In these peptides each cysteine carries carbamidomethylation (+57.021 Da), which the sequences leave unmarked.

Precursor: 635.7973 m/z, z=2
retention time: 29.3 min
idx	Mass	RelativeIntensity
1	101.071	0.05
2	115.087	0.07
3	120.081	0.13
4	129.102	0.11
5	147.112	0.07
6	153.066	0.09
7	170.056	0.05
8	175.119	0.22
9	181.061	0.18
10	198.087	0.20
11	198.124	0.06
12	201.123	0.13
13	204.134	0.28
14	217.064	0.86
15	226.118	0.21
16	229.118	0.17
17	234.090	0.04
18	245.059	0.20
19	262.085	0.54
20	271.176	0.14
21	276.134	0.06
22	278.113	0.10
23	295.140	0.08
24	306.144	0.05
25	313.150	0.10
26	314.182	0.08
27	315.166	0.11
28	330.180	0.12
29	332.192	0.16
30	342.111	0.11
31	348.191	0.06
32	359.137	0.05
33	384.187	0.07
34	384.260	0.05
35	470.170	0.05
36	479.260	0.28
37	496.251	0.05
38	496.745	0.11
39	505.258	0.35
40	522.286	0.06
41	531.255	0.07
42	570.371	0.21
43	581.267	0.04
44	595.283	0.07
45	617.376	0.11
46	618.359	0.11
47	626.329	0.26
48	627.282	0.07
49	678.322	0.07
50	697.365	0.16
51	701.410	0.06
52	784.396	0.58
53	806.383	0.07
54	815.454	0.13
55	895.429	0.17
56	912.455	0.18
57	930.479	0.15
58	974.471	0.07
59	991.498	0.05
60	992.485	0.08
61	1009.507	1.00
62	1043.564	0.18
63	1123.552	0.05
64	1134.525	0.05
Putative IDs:
1. M[Oxidation]NPQSAFFQGK	99%
Theoretical neutral mass: 1269.5812 Da; Precursor error: -0.9 ppm; Intensity explained: 65%; Cleavages seen: 10 of 10; Protein: Sterol carrier protein 2 (SCP2, P22307); Measured neutral mass: 1269.580 Da; Residues whose order the peaks leave open: none
Peak labels: y9 1009.51 | y7 784.40 | b2 262.09 | y9^2 505.26 | y2 204.13 | y4 479.26 | y5 626.33 | int PQ 226.12 | b2-NH3 245.06 | b2-CH4SO 198.09 | y8 912.46 | y8-NH3 895.43 | y3 332.19 | y6 697.37 | imm F 120.08 | y3-NH3 315.17 | y1-H2O 129.10 | y9-NH3^2 496.75 | b3-NH3 342.11 | int PQS 313.15 | y9-NH3 992.49 | y3-H2O 314.18 | b3-CH4SO 295.14 | precursor-NH3^2 627.28 | y1 147.11 | y7-NH3^2 384.19 | int PQSAF 531.26 | int PQSAFF 678.32 | int PQ-CO 198.12 | int FQ 276.13 | y9-H2O 991.50 | b4-NH3 470.17 | y9-H2O^2 496.25 | y10 1123.55 | int SAF 306.14 | imm Q 101.07 | b3 359.14 | a2 234.09 | b6-CH4SO 581.27

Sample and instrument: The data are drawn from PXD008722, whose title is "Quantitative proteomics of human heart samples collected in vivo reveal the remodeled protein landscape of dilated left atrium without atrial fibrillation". Derived from Homo sapiens. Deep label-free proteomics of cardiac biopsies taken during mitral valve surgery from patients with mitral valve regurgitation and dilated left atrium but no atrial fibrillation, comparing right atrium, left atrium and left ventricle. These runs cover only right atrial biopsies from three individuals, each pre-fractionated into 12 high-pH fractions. Conditions of this sample: material: right atrium biopsy; clinical group: mitral valve regurgitation; fraction: 1. The protease here was trypsin. Acquired on Q Exactive with HCD.